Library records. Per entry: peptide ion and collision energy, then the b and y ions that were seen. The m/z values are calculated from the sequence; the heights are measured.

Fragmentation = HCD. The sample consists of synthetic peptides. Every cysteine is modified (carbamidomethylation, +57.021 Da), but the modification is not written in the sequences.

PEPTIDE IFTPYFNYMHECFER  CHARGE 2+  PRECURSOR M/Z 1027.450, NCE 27
175.12 30 y1
261.16 130 b2
362.21 50 b3
611.26 50 y4
716.79 70 y10(2+)
740.30 50 y5
798.32 20 y11(2+)
846.85 999 y12(2+)
877.36 100 y6
897.37 460 y13(2+)
970.91 50 y14(2+)
1008.40 80 y7
1171.47 80 y8
1285.51 130 y9
1432.58 60 y10
1595.64 20 y11
1692.69 100 y12

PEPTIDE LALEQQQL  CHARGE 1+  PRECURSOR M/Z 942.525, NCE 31
185.13 999 b2
260.16 528 y2
298.21 785 b3
388.22 528 y3
427.26 742 b4
516.28 271 y4
555.31 599 b5
683.37 714 b6
811.43 285 b7

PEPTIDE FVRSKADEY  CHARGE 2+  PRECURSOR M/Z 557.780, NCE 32
182.08 509 y1
247.14 130 b2
309.69 30 b5(2+)
311.12 60 y2
345.21 140 b6(2+)
402.72 999 b7(2+)
426.15 30 y3
434.71 20 y7(2+)
467.24 849 b8(2+)
484.25 90 y8(2+)
490.28 90 b4
497.19 20 y4
618.37 440 b5
625.28 20 y5
689.41 539 b6
712.31 60 y6
804.44 909 b7
868.42 160 y7
933.48 290 b8
967.48 50 y8

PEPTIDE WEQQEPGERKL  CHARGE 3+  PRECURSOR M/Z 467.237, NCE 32
132.10 20 y1
208.65 20 y3(2+)
260.20 20 y2
316.13 80 b2
350.21 500 y6(2+)
416.30 70 y3
444.19 120 b3
478.76 20 y8(2+)
542.79 30 y9(2+)
545.34 40 y4
572.25 40 b4
602.36 250 y5
607.31 110 y10(2+)
699.41 999 y6
701.29 10 b5
828.46 100 y7
956.52 50 y8

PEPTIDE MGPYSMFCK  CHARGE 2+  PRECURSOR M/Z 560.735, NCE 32
147.11 110 y1
189.07 140 b2
286.12 120 b3
307.14 230 y2
418.18 20 y6(2+)
454.21 230 y3
466.70 999 y7(2+)
495.21 150 y8(2+)
536.22 20 b5
585.25 160 y4
672.28 779 y5
835.35 470 y6
932.40 210 y7
989.42 430 y8

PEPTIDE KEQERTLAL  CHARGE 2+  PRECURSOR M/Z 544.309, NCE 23
132.10 60 y1
203.14 100 y2
258.14 60 b2
386.20 30 b3
443.24 509 b7(2+)
478.76 999 b8(2+)
480.26 20 y8(2+)
515.25 50 b4
573.37 80 y5
671.35 40 b5
702.41 70 y6
772.39 30 b6
830.47 330 y7
956.52 60 b8
959.52 649 y8

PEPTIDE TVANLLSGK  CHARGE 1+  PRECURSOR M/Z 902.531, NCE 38
147.11 260 y1
201.12 999 b2
204.13 360 y2
272.16 460 b3
291.17 839 y3
386.20 629 b4
404.25 480 y4
499.29 480 b5
517.33 160 y5
612.37 30 b6
631.38 70 y6
702.41 110 y7

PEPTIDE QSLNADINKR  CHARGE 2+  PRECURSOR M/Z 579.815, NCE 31
175.12 609 y1
216.10 330 b2
303.21 100 y2
329.18 460 b3
358.71 120 y6(2+)
415.73 260 y7(2+)
417.26 220 y3
472.27 330 y8(2+)
514.26 70 b5
515.79 410 y9(2+)
530.34 509 y4
645.37 779 y5
716.40 839 y6
830.45 999 y7
943.53 549 y8
1030.56 240 y9

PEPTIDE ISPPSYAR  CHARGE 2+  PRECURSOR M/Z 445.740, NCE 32
175.12 50 y1
201.12 100 b2
246.16 10 y2
297.16 380 y5(2+)
345.68 899 y6(2+)
409.22 40 y3
496.25 160 y4
593.30 999 y5
690.36 410 y6
777.39 90 y7

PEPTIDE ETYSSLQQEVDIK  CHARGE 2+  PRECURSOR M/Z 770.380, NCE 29
147.11 579 y1
231.10 430 b2
260.20 709 y2
375.22 599 y3
394.16 100 b3
430.23 50 y7(2+)
474.29 350 y4
481.19 70 b4
530.29 40 y9(2+)
573.80 40 y10(2+)
603.33 360 y5
655.34 70 y11(2+)
731.39 589 y6
809.37 50 b7
859.45 769 y7
972.54 689 y8
1059.57 859 y9
1146.60 999 y10
1309.66 350 y11

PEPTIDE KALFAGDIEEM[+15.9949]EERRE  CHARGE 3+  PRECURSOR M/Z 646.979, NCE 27
200.14 200 b2
230.63 200 y3(2+)
313.22 200 b3
460.29 133 b4
497.72 67 y7(2+)
531.33 67 b5
618.78 266 y9(2+)
703.38 67 b7
704.80 333 y11(2+)
740.34 599 b13(2+)
813.86 799 y13(2+)
870.40 999 y14(2+)
905.92 999 y15(2+)

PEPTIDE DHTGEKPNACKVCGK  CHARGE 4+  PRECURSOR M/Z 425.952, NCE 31
147.11 120 y1
204.13 190 y2
232.12 60 y4(2+)
253.09 999 b2
296.17 60 y5(2+)
345.17 380 y9(3+)
354.14 120 b3
364.16 589 y3
376.18 140 y6(2+)
411.70 130 y7(2+)
449.89 120 y12(3+)
463.23 410 y4
468.72 200 y8(2+)
475.72 50 b9(2+)
483.57 360 y13(3+)
517.25 579 y9(2+)
518.90 70 b14(3+)
540.20 110 b5
581.30 90 y10(2+)
591.33 180 y5
645.82 50 y11(2+)
668.30 50 b6
674.33 130 y12(2+)
751.36 110 y6
822.40 70 y7
1033.49 50 y9

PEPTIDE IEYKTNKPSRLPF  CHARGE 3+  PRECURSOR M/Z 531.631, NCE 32
166.09 60 y1
243.13 320 b2
263.14 150 y2
358.71 300 y6(2+)
376.22 20 y3
406.20 10 b3
422.76 40 y7(2+)
479.78 20 y8(2+)
530.30 140 y9(2+)
534.29 10 b4
594.35 260 y10(2+)
609.34 40 b10(2+)
619.36 130 y5
635.34 190 b5
665.88 20 b11(2+)
675.88 929 y11(2+)
716.41 999 y6
740.40 729 y12(2+)
749.38 20 b6
844.50 60 y7
958.55 80 y8
1059.59 140 y9
1217.66 20 b10